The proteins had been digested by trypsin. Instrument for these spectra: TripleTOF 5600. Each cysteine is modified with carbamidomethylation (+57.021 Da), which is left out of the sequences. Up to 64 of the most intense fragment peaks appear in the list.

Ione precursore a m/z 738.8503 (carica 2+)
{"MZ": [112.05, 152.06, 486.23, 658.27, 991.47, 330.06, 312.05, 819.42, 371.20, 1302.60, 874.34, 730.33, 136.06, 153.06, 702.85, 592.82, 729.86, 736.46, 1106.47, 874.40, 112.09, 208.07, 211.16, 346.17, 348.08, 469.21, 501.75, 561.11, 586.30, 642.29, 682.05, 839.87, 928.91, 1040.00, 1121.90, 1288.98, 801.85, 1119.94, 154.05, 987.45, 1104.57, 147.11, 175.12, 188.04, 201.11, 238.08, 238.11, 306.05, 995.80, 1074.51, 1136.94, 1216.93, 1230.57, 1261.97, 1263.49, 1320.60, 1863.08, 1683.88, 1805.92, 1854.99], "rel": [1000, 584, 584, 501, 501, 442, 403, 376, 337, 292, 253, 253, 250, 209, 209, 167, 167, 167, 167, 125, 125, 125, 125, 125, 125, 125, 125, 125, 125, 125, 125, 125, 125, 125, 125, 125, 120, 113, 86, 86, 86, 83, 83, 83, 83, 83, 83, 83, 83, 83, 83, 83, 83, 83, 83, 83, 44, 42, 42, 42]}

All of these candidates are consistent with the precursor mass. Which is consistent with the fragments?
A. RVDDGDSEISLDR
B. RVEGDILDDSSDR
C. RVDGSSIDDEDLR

Best fit: A
Matches among the b and y ions: 10 for A, 2 for B and 4 for C.

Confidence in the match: firm
Peak annotations: y7 = 819.42, y9 = 991.47, y10 = 1106.47, y12 = 1320.60, b3 = 371.20, b4 = 486.23, b6 = 658.27, b8 = 874.34, b9 = 987.45, b12 = 1302.60, b4-17 = 469.21, precursor-17^2 = 730.33, imm(R-17) = 112.09